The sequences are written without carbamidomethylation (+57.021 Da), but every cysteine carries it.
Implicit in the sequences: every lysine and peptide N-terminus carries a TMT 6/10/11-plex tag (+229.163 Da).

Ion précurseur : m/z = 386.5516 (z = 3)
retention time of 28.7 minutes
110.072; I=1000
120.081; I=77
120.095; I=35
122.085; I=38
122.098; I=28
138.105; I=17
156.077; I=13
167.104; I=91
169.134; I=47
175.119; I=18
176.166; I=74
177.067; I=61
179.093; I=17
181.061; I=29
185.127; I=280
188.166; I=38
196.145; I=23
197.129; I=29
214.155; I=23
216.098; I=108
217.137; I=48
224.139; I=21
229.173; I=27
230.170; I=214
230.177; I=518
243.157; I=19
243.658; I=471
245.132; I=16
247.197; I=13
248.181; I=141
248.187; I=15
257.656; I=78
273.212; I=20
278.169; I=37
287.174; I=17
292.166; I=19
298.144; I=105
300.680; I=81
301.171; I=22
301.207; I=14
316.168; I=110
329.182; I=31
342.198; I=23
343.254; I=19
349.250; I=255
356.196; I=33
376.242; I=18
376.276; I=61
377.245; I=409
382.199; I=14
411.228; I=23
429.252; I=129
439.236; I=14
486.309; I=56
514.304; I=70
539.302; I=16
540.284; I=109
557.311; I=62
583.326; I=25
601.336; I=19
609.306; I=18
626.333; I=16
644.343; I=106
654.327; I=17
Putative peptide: FHSPRER 0.70
Peak annotations: imm H 110.072; imm F 120.081; y(1) 175.119; cleaved tag 230.170; b(2)++ 257.656; b(3)-H2O++ 292.166; b(3)++ 301.171; a(1) 349.250; b(1) 377.245; y(6)-H2O++ 382.199; a(2) 486.309; b(2) 514.304; y(4)-H2O 539.302; y(4)-NH3 540.284; y(4) 557.311; b(3)-H2O 583.326; b(3) 601.336; y(5)-H2O 626.333; y(5) 644.343

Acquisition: Organism(s): Homo sapiens. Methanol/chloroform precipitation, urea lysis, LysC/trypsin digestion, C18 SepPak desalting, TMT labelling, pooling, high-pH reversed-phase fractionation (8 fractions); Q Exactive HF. Sample conditions: run type: fraction series; material: cells; fraction: 8. Digestion was done with trypsin. Fragment spectra were generated by HCD and measured on Q Exactive HF.